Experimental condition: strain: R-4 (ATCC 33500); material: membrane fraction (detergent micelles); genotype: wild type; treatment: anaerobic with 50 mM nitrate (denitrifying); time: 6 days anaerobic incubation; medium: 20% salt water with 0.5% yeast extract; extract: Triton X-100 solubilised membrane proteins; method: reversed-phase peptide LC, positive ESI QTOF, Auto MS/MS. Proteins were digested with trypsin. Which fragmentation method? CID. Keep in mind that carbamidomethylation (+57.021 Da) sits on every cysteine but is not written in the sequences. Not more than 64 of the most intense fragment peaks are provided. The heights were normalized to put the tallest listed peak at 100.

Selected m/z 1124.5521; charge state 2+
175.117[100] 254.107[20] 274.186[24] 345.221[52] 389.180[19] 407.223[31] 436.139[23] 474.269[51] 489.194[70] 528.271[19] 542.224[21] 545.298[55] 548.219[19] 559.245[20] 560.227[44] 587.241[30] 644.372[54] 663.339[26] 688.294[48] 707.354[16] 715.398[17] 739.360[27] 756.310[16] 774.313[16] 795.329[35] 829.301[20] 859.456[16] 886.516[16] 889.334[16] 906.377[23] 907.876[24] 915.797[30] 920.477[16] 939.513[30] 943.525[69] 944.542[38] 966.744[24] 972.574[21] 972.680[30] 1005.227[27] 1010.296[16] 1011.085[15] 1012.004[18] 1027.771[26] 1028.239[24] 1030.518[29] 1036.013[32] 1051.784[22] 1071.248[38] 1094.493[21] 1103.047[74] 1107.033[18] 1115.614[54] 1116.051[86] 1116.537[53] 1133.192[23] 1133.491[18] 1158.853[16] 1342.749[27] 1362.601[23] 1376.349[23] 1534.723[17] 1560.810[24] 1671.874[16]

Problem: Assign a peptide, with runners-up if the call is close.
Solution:
#1 TSGQDAQSMNITAGK[Carbamyl]AVAEAVR, 90%

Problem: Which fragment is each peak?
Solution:
ion	m/z
y1	175.12
y2	274.19
y3	345.22
y4	474.27
b5	489.19
y5-NH3	528.27
b6-H2O	542.22
y5	545.30
b6	560.23
y6	644.37
b7	688.29
y7	715.40
y8	886.52
b9-NH3	889.33
b9	906.38
y9	943.53
y20++	1030.52
y11	1115.61
prec-NH3++	1116.05
b11	1133.49
y13	1342.75
b14	1362.60
y15	1560.81
y16-NH3	1671.87

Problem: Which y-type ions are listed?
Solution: y1, y2, y3, y4, y5, y6, y7, y8, y9, y11, y13, y15 and y20.

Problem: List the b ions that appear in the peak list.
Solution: b5, b6, b7, b9, b11 and b14.

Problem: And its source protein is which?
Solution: Thermosome, alpha subunit (thsA, I3R0X3), residues 21 to 42 (shared; other genes: 1).

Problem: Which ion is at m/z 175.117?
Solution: You are looking at y1 at m/z 175.117, which corresponds to the last residue (R), charge 1+.